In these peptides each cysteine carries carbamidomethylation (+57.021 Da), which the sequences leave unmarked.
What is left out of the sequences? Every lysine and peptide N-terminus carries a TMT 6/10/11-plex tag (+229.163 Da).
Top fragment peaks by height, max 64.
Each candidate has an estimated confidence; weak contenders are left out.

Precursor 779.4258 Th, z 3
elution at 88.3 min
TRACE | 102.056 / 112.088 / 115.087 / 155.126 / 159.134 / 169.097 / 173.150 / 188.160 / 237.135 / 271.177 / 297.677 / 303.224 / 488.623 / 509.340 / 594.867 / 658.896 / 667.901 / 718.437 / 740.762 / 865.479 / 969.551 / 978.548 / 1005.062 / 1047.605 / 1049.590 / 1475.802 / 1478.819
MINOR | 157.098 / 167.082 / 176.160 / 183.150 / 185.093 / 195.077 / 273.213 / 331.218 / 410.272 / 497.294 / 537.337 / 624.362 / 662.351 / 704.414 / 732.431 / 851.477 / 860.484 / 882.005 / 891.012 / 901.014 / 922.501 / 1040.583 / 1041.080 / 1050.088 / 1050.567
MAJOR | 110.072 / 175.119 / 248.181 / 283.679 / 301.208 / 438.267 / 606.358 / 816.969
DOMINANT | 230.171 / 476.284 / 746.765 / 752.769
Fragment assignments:
175.119	y1 +R
476.284	y4 +STL
662.351	y6 +AD
922.501	y8 +FI
1050.567	y9 +Q
704.414	y10^2 +K
816.969	y12^2 +PQ
301.208	b1 +A
438.267	b2 +H
537.337	b3 +V
271.177	y2-17
851.477	y13-98^2
901.014	y14-98^2
969.551	y15-98^2
606.358	b4-98
594.867	b7-98^2
658.896	b8-98^2
732.431	b9-98^2
882.005	b12-98^2
273.213	a1
410.272	a2
509.340	a3
746.765	precursor-98^3
237.135	internal HV
110.072	imm(H)
112.088	imm(R-17)
230.171	tag ion
Assignment: AHVS(ph)PQKQFIADSTLR
Posterior probability: 99%
Alternatives: none
Mods: phosphorylation on S4; Formula: C95[13C]8H169N26[15N]2O31P; Theoretical neutral mass: 2335.2455 Da; Intensity explained: 60%; Backbone bonds with an ion: 10 of 15; From protein: Protein bassoon (Bsn, O88737); Position in protein: 2829-2844; Taxon: Mus musculus; Stretches of unproven order: P5-Q6, F9-I10, A11-D12, S13-L15

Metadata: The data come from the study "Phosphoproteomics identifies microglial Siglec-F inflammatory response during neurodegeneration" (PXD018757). The sample material stems from Mus musculus. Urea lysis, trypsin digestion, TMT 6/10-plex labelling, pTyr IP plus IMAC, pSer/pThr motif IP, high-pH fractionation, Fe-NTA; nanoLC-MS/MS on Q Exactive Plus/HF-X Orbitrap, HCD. Experimental condition: method: TMT labelled, phosphopeptide enrichment, LC-MS/MS. enzyme=trypsin. The experiment used HCD for fragmentation.